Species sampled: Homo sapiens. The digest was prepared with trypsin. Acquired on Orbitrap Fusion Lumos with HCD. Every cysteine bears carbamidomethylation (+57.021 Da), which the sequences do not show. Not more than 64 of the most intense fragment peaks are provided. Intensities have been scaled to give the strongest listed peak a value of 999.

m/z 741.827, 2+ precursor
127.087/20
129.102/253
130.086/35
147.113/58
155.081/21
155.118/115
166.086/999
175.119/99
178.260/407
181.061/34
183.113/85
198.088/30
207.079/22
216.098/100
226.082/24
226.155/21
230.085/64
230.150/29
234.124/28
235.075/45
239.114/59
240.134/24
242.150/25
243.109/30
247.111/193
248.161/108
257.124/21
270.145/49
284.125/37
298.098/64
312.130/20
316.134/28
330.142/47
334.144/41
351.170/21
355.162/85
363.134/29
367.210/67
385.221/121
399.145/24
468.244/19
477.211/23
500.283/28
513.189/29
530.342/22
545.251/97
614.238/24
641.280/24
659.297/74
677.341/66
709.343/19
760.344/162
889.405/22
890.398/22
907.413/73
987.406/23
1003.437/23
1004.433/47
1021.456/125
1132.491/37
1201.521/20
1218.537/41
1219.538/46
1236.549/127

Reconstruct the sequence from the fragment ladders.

Converting the precursor at m/z 741.827 (2+) to neutral mass gives 1481.639 Da.

y series read C-terminus first; origin at water plus a proton (19.018):
y1 147.113: +128.095 = K
y2 248.161: +101.048 = T
y3 385.221: +137.060 = H
y4 545.251: +160.030 = C(+57.02)
y5 659.297: +114.046 = N
y6 760.344: +101.047 = T
y7 907.413: +147.069 = F
y8 1021.456: +114.043 = N
y10 1236.549: +215.093 = a gap, perhaps N + T, or Q + S
From the final y ion to the whole peptide (MH+): 246.10 = a gap, perhaps M(+15.99) + V

b ladder (N-terminus first), start = proton (1.007):
b2 247.111: +246.104 = a gap, perhaps M(+15.99) + V
b3 334.144: +87.033 = S

The complement of y 1021.456 lies 128.05 from b 334.144: Q

Sequence with mass gaps: <gap 246.104>SQNFTNCHTK.

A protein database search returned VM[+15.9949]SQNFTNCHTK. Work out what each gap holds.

VM[+15.9949] weighs 246.104, for the gap of 246.104.
Whole peptide: calculated 1481.639 Da, measured 1481.639.

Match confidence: high
Explained peaks: y1 +K at 147.113 | y2 +T at 248.161 | y3 +H at 385.221 | y4 +C at 545.251 | y5 +N at 659.297 | y6 +T at 760.344 | y7 +F at 907.413 | y8 +N at 1021.456 | y10 +SQ at 1236.549 | b2 +VM[+15.9949] at 247.111 | b3 +S at 334.144 | y1-H2O at 129.102 | y1-NH3 at 130.086 | y2-H2O at 230.150 | y3-H2O at 367.210 | y5-H2O at 641.280 | y7-H2O at 889.405 | y8-H2O at 1003.437 | y8-NH3 at 1004.433 | y9-NH3 at 1132.491 | y10-H2O at 1218.537 | b2-CH4SO at 183.113 | b3-CH4SO at 270.145 | b3-H2O at 316.134 | int(SQN-H2O) at 312.130 | int(SQN) at 330.142 | int(M[+15.9949]SQ) at 363.134 | int(CHT) at 399.145 | int(SQNF) at 477.211 | int(TNCH) at 513.189 | y10-H2O M+1 at 1219.538